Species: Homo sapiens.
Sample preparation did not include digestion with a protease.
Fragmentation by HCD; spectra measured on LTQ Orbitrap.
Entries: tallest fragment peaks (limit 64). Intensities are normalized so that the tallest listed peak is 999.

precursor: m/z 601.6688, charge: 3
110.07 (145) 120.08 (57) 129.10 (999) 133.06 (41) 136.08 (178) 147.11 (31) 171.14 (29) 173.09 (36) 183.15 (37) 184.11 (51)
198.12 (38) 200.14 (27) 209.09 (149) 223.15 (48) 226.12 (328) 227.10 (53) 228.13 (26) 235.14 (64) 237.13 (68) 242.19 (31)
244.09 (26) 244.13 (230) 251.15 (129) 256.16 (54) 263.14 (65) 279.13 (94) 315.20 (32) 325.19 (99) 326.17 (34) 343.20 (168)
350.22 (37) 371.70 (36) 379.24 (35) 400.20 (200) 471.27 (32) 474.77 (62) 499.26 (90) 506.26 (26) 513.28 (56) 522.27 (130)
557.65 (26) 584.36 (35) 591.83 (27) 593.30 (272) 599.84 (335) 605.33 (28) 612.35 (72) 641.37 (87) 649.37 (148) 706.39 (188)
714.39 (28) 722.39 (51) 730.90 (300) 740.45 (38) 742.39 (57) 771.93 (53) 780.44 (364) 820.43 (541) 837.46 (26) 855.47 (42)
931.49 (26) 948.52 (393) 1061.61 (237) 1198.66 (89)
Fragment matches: 110.07 imm. H, 136.08 imm. Y, 200.14 int. NL-CO, 223.15 int. HL-CO, 226.12 b2-H2O, 227.10 b2-NH3, 228.13 int. NL, 235.14 int. VY-CO, 237.13 int. VH, 242.19 int. LK, 244.13 b2, 251.15 int. HL, 263.14 int. VY, 279.13 y2, 315.20 a3, 325.19 b3-H2O, 326.17 b3-NH3, 343.20 b3, 350.22 int. VHL, 371.70 b6^2, 379.24 int. HLK, 400.20 int. YVH, 474.77 y8^2, 499.26 int. VYVH, 506.26 b4, 513.28 int. YVHL, 522.27 y4, 593.30 y5, 599.84 y10^2, 605.33 b5, 641.37 b11^2, 649.37 y11^2, 706.39 y6, 714.39 a6, 722.39 y12-NH3^2, 730.90 y12^2, 742.39 b6, 771.93 y13-NH3^2, 780.44 y13^2, 820.43 y7, 837.46 b7-H2O, 855.47 b7, 931.49 y8-NH3, 948.52 y8, 1061.61 y9, 1198.66 y10
Candidates:
* DKVYVHLKNLASRPY [high]
Elemental formula: C83H131N23O22
Monoisotopic mass: 1801.9839 Da
Share of listed intensity explained: 76%
Bonds covered: 11 of 14
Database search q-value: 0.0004
Species: Homo sapiens
Precursor neutral mass: 1801.985 Da
Order not fixed by the main ion series: D1-K2, S12-R13, P14-Y15